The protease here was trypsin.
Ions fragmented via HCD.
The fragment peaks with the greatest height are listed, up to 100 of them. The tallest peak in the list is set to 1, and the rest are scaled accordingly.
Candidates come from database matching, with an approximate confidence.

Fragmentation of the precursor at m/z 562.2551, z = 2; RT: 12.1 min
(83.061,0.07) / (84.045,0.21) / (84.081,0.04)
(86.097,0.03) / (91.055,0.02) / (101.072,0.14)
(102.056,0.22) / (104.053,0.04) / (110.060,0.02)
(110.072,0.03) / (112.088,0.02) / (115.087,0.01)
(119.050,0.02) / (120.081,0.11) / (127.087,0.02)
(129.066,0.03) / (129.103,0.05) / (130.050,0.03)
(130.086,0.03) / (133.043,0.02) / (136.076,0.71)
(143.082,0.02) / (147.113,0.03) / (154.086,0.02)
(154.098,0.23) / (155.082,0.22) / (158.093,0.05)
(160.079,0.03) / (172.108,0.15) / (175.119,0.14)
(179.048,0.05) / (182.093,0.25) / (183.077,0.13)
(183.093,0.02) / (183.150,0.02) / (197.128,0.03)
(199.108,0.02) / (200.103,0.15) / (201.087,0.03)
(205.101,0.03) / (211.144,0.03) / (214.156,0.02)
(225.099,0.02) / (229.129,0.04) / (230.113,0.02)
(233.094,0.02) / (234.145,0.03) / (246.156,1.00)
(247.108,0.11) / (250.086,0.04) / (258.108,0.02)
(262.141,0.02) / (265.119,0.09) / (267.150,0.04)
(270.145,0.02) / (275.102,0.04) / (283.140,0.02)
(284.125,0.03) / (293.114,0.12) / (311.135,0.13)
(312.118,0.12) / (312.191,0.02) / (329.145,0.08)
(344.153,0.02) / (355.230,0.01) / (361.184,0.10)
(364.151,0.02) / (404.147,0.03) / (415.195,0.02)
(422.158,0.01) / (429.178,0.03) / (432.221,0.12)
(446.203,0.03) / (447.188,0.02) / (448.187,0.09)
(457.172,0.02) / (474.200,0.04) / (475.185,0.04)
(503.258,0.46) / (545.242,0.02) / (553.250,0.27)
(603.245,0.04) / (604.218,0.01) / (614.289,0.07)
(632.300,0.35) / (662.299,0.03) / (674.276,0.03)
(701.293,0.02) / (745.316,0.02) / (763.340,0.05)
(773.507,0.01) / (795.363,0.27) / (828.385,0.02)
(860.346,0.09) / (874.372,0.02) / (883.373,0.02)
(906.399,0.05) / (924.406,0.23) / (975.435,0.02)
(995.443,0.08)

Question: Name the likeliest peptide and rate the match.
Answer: QAEYEAADAR (secure)

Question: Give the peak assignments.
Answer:
* 175.119 = y1 +R
* 246.156 = y2 +A
* 361.184 = y3 +D
* 432.221 = y4 +A
* 503.258 = y5 +A
* 632.300 = y6 +E
* 795.363 = y7 +Y
* 924.406 = y8 +E
* 995.443 = y9 +A
* 200.103 = b2 +QA
* 329.145 = b3 +E
* 158.093 = y1-NH3
* 229.129 = y2-NH3
* 344.153 = y3-NH3
* 415.195 = y4-NH3
* 614.289 = y6-H2O
* 906.399 = y8-H2O
* 182.093 = b2-H2O
* 183.077 = b2-NH3
* 311.135 = b3-H2O
* 312.118 = b3-NH3
* 474.200 = b4-H2O
* 475.185 = b4-NH3
* 603.245 = b5-H2O
* 674.276 = b6-H2O
* 745.316 = b7-H2O
* 860.346 = b8-H2O
* 101.072 = a1
* 172.108 = a2
* 553.250 = prec-H2O 2+
* 115.087 = int AA-CO
* 143.082 = int AA
* 201.087 = int AE
* 258.108 = int AAD
* 265.119 = int EY-CO
* 275.102 = int EY-H2O
* 293.114 = int EY
* 364.151 = int AEY
* 404.147 = int EYE-H2O
* 422.158 = int EYE
* 84.045 = E-H2O immonium
* 102.056 = E immonium
* 112.088 = R-NH3 immonium
* 136.076 = Y immonium

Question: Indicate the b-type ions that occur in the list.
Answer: b2 and b3.

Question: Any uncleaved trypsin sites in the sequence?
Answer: It has none.

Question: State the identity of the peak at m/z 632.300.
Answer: m/z 632.300: y6, the last 6 residues (EAADAR), charge 1+.